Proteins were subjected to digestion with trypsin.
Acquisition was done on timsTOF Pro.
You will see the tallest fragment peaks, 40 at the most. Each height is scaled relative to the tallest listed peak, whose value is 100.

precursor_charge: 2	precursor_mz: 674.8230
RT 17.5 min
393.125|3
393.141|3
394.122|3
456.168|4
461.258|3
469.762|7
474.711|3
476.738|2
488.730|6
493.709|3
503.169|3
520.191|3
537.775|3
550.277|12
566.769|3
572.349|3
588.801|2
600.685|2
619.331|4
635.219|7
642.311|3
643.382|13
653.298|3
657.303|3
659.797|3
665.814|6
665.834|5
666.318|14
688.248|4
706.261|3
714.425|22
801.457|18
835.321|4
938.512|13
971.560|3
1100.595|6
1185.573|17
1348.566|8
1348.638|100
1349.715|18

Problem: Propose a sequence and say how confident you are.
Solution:
  YSC(cam)HSAAGLGAVR (confidence 99%)

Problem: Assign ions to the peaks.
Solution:
1348.64: precursor
714.43: y_8
801.46: y_9
1185.57: y_12
666.32: precursor-NH3++
643.38: y_7
938.51: y_10
635.22: b_5
469.76: y_10++
665.81: precursor-H2O++
688.25: b_6-H2O
393.13: b_3-H2O
706.26: b_6
493.71: b_10-H2O++
572.35: y_6

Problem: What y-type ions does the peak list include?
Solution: y6, y7, y8, y9, y10 and y12.

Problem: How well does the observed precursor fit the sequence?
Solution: Calculation gives m/z 674.8250, hence an error of -2.9 ppm.